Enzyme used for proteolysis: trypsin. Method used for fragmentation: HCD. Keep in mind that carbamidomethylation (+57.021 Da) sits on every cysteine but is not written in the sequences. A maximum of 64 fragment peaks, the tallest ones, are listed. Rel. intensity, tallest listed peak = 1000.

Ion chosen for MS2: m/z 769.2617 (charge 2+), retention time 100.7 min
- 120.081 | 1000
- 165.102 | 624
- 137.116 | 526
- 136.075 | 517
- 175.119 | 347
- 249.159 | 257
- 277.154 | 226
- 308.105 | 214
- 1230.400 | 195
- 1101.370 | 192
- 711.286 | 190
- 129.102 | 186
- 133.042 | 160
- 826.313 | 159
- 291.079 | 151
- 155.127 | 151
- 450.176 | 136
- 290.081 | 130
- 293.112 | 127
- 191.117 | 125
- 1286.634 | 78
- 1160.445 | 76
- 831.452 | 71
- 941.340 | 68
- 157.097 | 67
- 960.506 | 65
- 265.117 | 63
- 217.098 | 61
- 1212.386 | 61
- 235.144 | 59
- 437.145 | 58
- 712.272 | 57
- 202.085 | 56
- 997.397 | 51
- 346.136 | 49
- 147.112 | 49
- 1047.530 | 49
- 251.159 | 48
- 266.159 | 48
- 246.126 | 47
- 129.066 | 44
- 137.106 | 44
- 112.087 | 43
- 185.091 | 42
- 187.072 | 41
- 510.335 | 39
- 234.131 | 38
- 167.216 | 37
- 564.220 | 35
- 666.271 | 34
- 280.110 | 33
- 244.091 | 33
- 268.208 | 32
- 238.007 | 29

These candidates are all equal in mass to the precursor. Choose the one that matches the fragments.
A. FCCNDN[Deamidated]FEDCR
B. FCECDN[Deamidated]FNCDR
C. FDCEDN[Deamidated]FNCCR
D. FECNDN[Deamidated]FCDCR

Selected: B, FCECDN[Deamidated]FNCDR. Matching b and y ions: 4 for A, 9 for B, 1 for C and 4 for D.

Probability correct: 90%
Next best: FCECDNFN[Deamidated]CDR, 5%
Annotated peaks (first sequence): [(112.087, "immonium R-NH3"), (120.081, "immonium F"), (133.042, "immonium C(cam)"), (175.119, "y1"), (280.110, "a2"), (308.105, "b2"), (437.145, "b3"), (450.176, "y3"), (564.220, "y4"), (711.286, "y5"), (826.313, "y6"), (941.340, "y7"), (1101.370, "y8")]